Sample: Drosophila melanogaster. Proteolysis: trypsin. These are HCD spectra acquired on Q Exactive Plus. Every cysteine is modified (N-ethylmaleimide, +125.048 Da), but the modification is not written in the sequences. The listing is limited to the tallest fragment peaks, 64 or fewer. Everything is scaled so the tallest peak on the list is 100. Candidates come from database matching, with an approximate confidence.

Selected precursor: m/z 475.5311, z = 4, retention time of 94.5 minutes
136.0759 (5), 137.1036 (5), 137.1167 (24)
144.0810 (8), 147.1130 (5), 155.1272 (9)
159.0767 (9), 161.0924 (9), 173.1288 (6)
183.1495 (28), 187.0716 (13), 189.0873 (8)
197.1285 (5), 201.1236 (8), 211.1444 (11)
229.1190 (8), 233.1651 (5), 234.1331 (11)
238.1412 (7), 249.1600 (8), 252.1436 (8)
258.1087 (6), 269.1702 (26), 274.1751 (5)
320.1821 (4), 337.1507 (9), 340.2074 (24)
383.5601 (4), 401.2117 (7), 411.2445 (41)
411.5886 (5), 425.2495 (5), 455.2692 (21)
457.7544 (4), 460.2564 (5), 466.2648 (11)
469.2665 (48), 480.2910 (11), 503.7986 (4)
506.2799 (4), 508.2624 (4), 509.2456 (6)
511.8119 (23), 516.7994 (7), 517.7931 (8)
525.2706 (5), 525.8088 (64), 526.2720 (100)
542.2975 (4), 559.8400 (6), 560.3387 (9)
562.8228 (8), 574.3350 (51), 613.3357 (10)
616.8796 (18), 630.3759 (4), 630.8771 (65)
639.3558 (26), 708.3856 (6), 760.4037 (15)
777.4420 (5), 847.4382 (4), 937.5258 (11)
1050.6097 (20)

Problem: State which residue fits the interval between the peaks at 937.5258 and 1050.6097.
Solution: Between the peaks lies a gap of 113.0839, matching leucine or isoleucine (L/I), for which the residue mass is 113.0841.

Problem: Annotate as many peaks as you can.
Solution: 155.1272 [y1]; 269.1702 [y2]; 340.2074 [y3]; 411.2445 [y4]; 526.2720 [y5]; 639.3558 [y6]; 320.1821 [y6 2+]; 425.2495 [y8 2+]; 274.1751 [b2]; 937.5258 [b7]; 469.2665 [b7 2+]; 1050.6097 [b8]; 525.8088 [b8 2+]; 574.3350 [b9 2+]; 630.8771 [b10 2+]; 137.1167 [y1-H2O]; 252.1436 [y2-NH3]; 508.2624 [y5-H2O]; 509.2456 [y5-NH3]; 460.2564 [b7-H2O 2+]; 516.7994 [b8-H2O 2+]; 159.0767 [int DA-CO]; 183.1495 [int IP-CO]; 187.0716 [int DA]; 201.1236 [int ID-CO]; 211.1444 [int IP]; 229.1190 [int ID]; 258.1087 [int DAA]

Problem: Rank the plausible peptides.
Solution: K[Label:13C(6)15N(2)]HVLQWHIPIIDAANK[Label:13C(6)15N(2)] - 99%

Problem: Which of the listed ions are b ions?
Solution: b2, b7, b8, b9 and b10.

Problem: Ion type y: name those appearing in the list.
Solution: y1, y2, y3, y4, y5, y6 and y8.

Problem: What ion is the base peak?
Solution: mz=526.2720; ion=y5; description=the last 5 residues (DAANK), charge 1+

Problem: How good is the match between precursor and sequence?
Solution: The calculated m/z comes out at 475.5288, for an error of +4.8 ppm.